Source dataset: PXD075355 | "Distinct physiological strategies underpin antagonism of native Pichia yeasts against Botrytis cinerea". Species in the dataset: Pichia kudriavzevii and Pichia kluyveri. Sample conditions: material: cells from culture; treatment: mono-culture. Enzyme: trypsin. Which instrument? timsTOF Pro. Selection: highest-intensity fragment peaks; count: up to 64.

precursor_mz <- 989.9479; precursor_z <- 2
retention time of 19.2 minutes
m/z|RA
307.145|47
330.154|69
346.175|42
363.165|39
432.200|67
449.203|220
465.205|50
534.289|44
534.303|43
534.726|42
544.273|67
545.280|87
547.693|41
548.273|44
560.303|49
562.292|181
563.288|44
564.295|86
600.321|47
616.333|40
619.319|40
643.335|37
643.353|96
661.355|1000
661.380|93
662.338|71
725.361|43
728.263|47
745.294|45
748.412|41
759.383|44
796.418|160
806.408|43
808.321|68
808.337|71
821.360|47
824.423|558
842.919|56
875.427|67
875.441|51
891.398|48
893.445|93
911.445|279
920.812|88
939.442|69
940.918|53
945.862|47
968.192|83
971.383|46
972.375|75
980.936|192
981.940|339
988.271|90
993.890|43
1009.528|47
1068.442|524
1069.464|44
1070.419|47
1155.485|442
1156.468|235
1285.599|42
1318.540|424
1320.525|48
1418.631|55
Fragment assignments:
| m/z | ion |
|---|---|
| 307.145 | y2 +C[Carbamidomethyl]K |
| 465.205 | y4 +GT |
| 808.321 | y7 +NND |
| 971.383 | y8 +Y |
| 1068.442 | y9 +P |
| 534.726 | y9(2+) |
| 1155.485 | y10 +S |
| 1318.540 | y11 +Y |
| 449.203 | b4 |
| 562.292 | b5 +L |
| 661.355 | b6 +V |
| 824.423 | b7 +Y |
| 911.445 | b8 +S |
| 1285.599 | b11 +PYN |
| 544.273 | b5-18 |
| 643.353 | b6-18 |
| 806.408 | b7-18 |
| 893.445 | b8-18 |
| 534.289 | a5 |
| 980.936 | precursor-18(2+) |
Rank 1: TPYSLVYSPYNNDGTC[Carbamidomethyl]K
Estimated confidence: very strong, 99%
Modified residues: carbamidomethylation on C16
Mass error: +1.7 ppm
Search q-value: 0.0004
Protein match: Glucan endo-1,3-beta-D-glucosidase (DAPK24_024300, A0AAV5R3K2)
Protein positions: 429-445
Species: Pichia kluyveri
Measured neutral mass: 1977.881 Da
Order taken from the database: T1-S4, N12-D13, G14-T15, C16-K17